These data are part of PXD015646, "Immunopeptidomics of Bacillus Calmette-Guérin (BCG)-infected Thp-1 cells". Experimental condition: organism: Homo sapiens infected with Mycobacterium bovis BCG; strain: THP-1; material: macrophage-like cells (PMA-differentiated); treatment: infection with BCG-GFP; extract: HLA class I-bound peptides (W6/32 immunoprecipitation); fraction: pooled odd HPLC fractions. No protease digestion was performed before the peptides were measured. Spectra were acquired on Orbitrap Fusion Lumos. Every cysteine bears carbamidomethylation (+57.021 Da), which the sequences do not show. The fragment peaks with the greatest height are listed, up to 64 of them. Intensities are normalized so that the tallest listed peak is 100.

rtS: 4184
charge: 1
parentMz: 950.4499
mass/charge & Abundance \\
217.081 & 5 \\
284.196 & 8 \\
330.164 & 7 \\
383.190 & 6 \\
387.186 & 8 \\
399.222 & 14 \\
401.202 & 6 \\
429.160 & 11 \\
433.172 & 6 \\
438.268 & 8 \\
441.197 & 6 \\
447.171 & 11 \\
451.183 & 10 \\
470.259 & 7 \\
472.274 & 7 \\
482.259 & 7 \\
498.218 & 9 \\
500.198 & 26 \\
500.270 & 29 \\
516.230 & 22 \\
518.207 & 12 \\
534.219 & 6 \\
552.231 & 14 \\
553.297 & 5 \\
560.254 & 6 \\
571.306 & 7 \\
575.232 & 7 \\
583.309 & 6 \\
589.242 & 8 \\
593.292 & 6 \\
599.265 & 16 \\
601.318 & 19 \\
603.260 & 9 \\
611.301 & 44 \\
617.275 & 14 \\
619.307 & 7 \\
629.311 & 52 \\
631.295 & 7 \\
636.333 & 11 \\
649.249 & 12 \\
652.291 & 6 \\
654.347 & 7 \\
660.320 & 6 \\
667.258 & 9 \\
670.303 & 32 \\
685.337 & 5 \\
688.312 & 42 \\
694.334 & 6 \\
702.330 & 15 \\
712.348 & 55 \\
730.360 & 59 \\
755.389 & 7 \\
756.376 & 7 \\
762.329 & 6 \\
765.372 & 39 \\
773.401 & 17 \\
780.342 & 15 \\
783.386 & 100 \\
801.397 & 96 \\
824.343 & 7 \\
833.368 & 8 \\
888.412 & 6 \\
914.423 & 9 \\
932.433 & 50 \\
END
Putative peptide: GLIDTETAM
Certainty: 99%
Other contenders: none in contention
Molecular formula: C39H67N9O16S
Calculated monoisotopic mass: 949.4426 Da
Error: -0.0 ppm
Bond coverage: 7 of 8
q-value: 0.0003
Source protein: 11-beta-hydroxysteroid dehydrogenase 1 (HSD11B1, P28845)
Location: 216-224
Measured neutral mass: 949.443 Da
Order taken from the database: G1-L2
Identified fragments:
451.183,y4
552.231,y5
667.258,y6
780.342,y7
284.196,b3
399.222,b4
500.270,b5
629.311,b6
730.360,b7
801.397,b8
433.172,y4-H2O
534.219,y5-H2O
649.249,y6-H2O
762.329,y7-H2O
482.259,b5-H2O
611.301,b6-H2O
712.348,b7-H2O
783.386,b8-H2O
472.274,a5
601.318,a6
773.401,a8
932.433,prec-H2O
217.081,internal DT
330.164,internal IDT
447.171,internal DTET